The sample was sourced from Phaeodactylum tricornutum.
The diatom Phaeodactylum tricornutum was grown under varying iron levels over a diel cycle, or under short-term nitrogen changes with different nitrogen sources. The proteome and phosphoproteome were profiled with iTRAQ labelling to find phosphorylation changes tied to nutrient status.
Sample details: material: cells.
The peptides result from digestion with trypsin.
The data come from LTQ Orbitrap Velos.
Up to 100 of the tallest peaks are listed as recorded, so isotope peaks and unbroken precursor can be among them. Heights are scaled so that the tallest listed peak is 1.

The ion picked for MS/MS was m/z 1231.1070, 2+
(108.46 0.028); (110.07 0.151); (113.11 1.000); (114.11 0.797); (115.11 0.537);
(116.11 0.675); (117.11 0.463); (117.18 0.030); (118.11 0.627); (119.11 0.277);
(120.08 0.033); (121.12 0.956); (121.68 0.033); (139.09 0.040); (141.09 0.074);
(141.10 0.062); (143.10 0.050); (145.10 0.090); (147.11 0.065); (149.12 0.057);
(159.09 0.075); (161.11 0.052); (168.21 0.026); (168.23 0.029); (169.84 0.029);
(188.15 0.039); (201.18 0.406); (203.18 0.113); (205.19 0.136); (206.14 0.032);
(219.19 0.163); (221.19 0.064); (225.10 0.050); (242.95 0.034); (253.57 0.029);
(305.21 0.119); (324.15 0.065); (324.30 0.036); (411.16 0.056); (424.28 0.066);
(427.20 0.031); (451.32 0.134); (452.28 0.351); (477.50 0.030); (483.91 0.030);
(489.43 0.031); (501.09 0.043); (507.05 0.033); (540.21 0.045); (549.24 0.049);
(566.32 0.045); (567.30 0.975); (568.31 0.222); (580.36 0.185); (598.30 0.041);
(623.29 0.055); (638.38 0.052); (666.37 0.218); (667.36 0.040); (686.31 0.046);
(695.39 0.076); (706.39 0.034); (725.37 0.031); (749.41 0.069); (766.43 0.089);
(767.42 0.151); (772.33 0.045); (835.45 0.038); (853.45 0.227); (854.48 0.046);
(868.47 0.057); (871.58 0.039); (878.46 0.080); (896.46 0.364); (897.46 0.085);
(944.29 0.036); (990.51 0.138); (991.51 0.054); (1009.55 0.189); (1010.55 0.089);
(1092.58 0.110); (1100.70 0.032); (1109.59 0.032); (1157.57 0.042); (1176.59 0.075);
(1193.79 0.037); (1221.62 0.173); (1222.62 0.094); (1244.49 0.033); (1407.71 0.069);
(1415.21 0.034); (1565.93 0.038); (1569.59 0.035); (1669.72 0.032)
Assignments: 451.32 y1+ +K[iTRAQ8plex], 580.36 y2+ +E, 695.39 y3+ +D, 766.43 y4+ +A, 853.45 y5+ +S, 990.51 y6+ +H, 1176.59 y7+ +W, 452.28 b1+ +[iTRAQ8plex]-F, 567.30 b2+ +D, 666.37 b3+ +V, 767.42 b4+ +T, 896.46 b5+ +E, 1009.55 b6+ +L, 835.45 y5-H2O+, 749.41 b4-H2O+, 1092.58 b7-CH4SO+, 1221.62 b8-CH4SO+, 424.28 a1+, 638.38 a3+, 868.47 a5+, 225.10 int HS, 324.15 int WH, 411.16 int HSAD, 110.07 imm H, 159.09 imm W, 305.21 cleaved tag, 113.11 reporter, 114.11 reporter, 115.11 reporter, 116.11 reporter, 117.11 reporter, 118.11 reporter, 119.11 reporter, 121.12 reporter, 568.31 b2+ iso1, 897.46 b5+ iso1, 991.51 y6+ iso1, 1010.55 b6+ iso1, 1222.62 b8-CH4SO+ iso1
Top candidate: [iTRAQ8plex]-FDVTELM[Oxidation]EWHSADEK[iTRAQ8plex], 0.99
Formula: C95[13C]14H165N25[15N]2O35S; Calculated mass: 2460.2093 Da; Precursor error: -4.0 ppm; Explained intensity: 77%; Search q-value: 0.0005; Source protein: Small ribosomal subunit protein eS1 (PHATRDRAFT_17545, B7FPM3); Position in protein: 223-237; Organism: Phaeodactylum tricornutum; Precursor neutral mass: 2460.199 Da; Stretches of unproven order: M7-E8